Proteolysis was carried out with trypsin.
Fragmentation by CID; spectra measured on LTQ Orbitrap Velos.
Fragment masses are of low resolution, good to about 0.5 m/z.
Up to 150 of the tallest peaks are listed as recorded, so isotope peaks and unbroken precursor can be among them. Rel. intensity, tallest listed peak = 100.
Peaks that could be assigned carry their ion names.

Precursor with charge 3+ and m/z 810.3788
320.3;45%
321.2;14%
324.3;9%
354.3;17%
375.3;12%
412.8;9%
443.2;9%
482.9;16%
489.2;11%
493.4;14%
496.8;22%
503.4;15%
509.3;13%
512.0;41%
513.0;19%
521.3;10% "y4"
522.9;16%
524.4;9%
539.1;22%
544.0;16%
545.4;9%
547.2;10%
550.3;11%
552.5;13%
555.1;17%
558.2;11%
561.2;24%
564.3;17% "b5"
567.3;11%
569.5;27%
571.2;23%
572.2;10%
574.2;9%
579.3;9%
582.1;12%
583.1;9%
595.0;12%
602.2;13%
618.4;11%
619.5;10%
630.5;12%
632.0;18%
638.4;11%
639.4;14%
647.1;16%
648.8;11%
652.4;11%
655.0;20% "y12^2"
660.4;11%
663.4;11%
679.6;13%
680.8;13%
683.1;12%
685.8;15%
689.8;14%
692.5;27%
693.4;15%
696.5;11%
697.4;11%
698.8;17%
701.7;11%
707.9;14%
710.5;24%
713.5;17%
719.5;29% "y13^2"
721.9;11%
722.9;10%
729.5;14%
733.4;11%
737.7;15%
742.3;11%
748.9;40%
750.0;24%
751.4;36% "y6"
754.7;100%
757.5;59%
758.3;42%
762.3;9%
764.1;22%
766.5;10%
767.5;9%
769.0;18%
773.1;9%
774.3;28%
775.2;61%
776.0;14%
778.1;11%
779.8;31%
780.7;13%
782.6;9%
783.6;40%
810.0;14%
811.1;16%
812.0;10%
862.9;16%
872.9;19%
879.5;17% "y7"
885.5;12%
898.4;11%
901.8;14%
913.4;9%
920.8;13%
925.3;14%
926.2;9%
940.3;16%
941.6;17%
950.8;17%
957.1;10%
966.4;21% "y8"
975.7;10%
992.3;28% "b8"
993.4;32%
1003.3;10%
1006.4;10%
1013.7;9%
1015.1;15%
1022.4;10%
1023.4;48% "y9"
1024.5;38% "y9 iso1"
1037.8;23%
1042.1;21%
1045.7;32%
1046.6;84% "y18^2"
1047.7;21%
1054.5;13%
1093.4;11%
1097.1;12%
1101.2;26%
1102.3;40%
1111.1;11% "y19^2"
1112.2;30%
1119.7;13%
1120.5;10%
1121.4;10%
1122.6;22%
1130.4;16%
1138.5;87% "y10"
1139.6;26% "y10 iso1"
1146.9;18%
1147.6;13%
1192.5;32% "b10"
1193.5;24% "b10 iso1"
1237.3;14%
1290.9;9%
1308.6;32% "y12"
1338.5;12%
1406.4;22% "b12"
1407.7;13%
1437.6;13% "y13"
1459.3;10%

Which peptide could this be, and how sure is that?
HAEPEQNWEAVDGSQTETEK[Label:13C(6)15N(2)]K[Label:13C(6)15N(2)]
Chance of being right: 99%

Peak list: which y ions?
y4, y6, y7, y8, y9, y10, y12, y13, y18 and y19.

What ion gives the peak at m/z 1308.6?
The peak at m/z 1308.6 comes from y12, that is, the last 12 residues (AVDGSQTETEKK), charge 1+.

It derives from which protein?
Cation-independent mannose-6-phosphate receptor (IGF2R, P11717), residues 492 to 512.